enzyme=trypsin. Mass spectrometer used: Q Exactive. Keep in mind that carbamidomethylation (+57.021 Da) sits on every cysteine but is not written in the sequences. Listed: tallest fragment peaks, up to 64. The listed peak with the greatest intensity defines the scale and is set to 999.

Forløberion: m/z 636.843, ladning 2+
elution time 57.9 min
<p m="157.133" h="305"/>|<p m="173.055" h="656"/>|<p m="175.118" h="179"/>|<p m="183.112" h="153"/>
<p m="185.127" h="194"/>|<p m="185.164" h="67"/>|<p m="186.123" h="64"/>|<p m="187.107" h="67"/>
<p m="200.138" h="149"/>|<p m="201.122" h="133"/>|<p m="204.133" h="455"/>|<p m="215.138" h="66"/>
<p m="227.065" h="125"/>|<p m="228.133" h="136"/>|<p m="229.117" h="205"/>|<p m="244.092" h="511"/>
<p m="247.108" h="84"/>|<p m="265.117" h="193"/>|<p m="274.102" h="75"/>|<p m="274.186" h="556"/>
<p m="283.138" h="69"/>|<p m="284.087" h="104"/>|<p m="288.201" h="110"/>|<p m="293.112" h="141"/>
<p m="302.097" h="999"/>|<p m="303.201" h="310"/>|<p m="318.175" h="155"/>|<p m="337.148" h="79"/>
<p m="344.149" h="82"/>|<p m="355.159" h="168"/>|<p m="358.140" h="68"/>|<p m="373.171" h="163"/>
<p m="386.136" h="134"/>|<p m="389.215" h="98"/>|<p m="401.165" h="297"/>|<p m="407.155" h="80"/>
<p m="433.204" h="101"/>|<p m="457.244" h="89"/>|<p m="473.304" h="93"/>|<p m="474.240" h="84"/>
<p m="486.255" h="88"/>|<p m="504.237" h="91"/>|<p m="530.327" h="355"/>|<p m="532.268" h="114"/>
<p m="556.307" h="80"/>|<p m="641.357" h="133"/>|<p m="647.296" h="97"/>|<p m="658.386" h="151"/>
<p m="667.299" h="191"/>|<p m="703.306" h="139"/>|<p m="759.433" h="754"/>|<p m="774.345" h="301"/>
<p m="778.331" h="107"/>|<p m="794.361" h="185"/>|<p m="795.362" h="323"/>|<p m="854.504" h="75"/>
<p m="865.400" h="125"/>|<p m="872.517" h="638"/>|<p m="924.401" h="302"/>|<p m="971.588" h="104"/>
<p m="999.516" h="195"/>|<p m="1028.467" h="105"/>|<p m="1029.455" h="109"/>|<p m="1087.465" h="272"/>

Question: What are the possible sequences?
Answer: {"GDEVLTQGGIVGK": "99%"}

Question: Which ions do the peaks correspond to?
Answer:
* 204.133 = y2
* 303.201 = y3
* 473.304 = y5
* 530.327 = y6
* 658.386 = y7
* 759.433 = y8
* 872.517 = y9
* 971.588 = y10
* 173.055 = b2
* 302.097 = b3
* 401.165 = b4
* 186.123 = y2-H2O
* 187.107 = y2-NH3
* 641.357 = y7-NH3
* 854.504 = y9-H2O
* 284.087 = b3-H2O
* 274.102 = a3
* 373.171 = a4
* 201.122 = int. EV-CO
* 215.138 = int. LT
* 228.133 = int. GGI
* 229.117 = int. EV

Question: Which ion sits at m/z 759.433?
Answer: m/z 759.433 corresponds to y8, i.e. the last 8 residues (TQGGIVGK), charge 1+.

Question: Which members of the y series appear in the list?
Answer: y2, y3, y5, y6, y7, y8, y9 and y10.